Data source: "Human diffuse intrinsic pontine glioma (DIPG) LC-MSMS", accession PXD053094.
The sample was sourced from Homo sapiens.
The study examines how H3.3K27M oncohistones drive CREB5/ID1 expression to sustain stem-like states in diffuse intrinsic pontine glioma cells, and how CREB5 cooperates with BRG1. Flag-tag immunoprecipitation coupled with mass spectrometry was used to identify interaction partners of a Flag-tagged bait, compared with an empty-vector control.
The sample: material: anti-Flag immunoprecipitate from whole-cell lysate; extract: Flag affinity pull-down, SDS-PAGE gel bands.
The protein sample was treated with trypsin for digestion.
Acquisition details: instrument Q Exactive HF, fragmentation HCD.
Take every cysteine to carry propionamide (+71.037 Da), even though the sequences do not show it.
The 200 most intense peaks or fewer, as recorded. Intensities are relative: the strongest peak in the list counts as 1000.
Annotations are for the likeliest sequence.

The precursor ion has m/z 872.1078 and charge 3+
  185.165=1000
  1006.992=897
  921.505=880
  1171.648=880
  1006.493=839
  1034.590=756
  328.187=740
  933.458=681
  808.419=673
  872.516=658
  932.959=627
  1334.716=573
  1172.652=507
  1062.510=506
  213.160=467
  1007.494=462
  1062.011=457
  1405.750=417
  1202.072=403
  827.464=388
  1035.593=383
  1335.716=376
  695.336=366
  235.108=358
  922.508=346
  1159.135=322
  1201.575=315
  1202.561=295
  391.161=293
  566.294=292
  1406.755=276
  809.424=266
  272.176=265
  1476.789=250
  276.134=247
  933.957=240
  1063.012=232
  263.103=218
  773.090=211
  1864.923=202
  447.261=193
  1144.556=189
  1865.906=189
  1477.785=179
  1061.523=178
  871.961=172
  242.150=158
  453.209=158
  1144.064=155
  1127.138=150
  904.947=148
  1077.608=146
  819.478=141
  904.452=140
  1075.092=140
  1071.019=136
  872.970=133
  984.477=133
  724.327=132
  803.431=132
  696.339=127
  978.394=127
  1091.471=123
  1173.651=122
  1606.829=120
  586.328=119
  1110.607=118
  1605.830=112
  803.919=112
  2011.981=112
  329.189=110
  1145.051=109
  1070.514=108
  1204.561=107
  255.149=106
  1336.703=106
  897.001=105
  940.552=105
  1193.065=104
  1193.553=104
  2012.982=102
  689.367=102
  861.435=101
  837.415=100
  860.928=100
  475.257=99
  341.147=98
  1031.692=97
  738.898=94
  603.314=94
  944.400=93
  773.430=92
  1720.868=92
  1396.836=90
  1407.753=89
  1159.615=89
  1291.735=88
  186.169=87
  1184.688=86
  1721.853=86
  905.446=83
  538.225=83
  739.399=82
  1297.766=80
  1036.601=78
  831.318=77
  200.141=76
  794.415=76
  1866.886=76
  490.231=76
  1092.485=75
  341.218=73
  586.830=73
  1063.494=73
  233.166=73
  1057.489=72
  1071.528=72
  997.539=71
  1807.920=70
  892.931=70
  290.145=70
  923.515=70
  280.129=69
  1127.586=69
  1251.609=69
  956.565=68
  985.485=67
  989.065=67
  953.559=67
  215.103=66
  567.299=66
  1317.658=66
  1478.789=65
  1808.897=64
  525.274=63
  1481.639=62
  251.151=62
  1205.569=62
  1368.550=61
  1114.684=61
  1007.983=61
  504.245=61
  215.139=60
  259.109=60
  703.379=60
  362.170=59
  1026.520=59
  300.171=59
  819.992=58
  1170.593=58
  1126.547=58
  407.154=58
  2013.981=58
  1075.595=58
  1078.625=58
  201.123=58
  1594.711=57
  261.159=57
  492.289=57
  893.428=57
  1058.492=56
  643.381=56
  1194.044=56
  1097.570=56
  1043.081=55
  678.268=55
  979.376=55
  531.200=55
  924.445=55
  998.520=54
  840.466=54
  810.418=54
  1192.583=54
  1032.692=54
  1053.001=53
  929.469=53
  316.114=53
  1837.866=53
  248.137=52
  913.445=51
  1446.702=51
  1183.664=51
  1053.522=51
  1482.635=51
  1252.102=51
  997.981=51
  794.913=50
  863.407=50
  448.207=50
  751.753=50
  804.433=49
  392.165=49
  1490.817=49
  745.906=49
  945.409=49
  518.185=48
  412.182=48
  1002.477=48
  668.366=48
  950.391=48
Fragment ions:
* 185.165 = a(2)+
* 186.169 = a(2)+ iso1
* 213.160 = b(2)+
* 215.103 = VD internal
* 235.108 = AY internal
* 248.137 = FQ-CO internal
* 251.151 = HL internal
* 263.103 = DF internal
* 276.134 = FQ internal
* 290.145 = y(2)+
* 316.114 = DEA internal
* 328.187 = b(3)+
* 329.189 = b(3)+ iso1
* 362.170 = VDF internal
* 391.161 = DFQ internal
* 392.165 = DFQ internal iso1
* 407.154 = FGSD internal
* 447.261 = a(4)+
* 453.209 = y(3)+
* 475.257 = b(4)+
* 490.231 = VDFQ internal
* 566.294 = y(4)+
* 567.299 = y(4)+ iso1
* 586.328 = y(9)++
* 586.830 = y(9)++ iso1
* 603.314 = b(5)+
* 695.336 = y(5)+
* 696.339 = y(5)+ iso1
* 703.379 = y(11)++
* 738.898 = y(12)++
* 739.399 = y(12)++ iso1
* 794.415 = y(13)-H2O++
* 794.913 = y(13)-H2O++ iso1
* 808.419 = y(6)+
* 809.424 = y(6)+ iso1
* 860.928 = y(14)++
* 861.435 = y(14)++ iso1
* 904.452 = y(15)++
* 904.947 = y(15)++ iso1
* 905.446 = y(15)++ iso2
* 921.505 = y(7)+
* 922.508 = y(7)+ iso1
* 923.515 = y(7)+ iso2
* 924.445 = y(16)-NH3++
* 932.959 = y(16)++
* 933.458 = y(16)++ iso1
* 933.957 = y(16)++ iso2
* 997.981 = y(17)-NH3++
* 1006.493 = y(17)++
* 1006.992 = y(17)++ iso1
* 1007.494 = y(17)++ iso2
* 1034.590 = y(8)+
* 1035.593 = y(8)+ iso1
* 1036.601 = y(8)+ iso2
* 1061.523 = y(18)-H2O++
* 1062.011 = y(18)-NH3++
* 1062.510 = y(18)-NH3++ iso1
* 1063.012 = y(18)-NH3++ iso2
* 1070.514 = y(18)++
* 1071.019 = y(18)++ iso1
* 1071.528 = y(18)++ iso2
* 1144.064 = y(19)++
* 1144.556 = y(19)++ iso1
* 1145.051 = y(19)++ iso2
* 1171.648 = y(9)+
* 1172.652 = y(9)+ iso1
* 1173.651 = y(9)+ iso2
* 1193.065 = y(20)-NH3++
* 1201.575 = y(20)++
* 1202.072 = y(20)++ iso1
* 1334.716 = y(10)+
* 1335.716 = y(10)+ iso1
* 1405.750 = y(11)+
* 1406.755 = y(11)+ iso1
* 1407.753 = y(11)+ iso2
* 1476.789 = y(12)+
* 1477.785 = y(12)+ iso1
* 1478.789 = y(12)+ iso2
* 1605.830 = y(13)+
* 1606.829 = y(13)+ iso1
* 1720.868 = y(14)+
* 1864.923 = y(16)+
* 2011.981 = y(17)+
* 2012.982 = y(17)+ iso1
* 2013.981 = y(17)+ iso2
Peptide matches:
1) IVDFQFGSDEAAYHLIIELYDR (strong, 90%)
Chemical formula: C121H176N28O37 | Monoisotopic mass: 2613.2751 Da | Precursor mass error: +10.1 ppm | Backbone bonds with an ion: 19 of 21 | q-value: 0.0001 | Species: Homo sapiens | Neutral mass: 2613.302 Da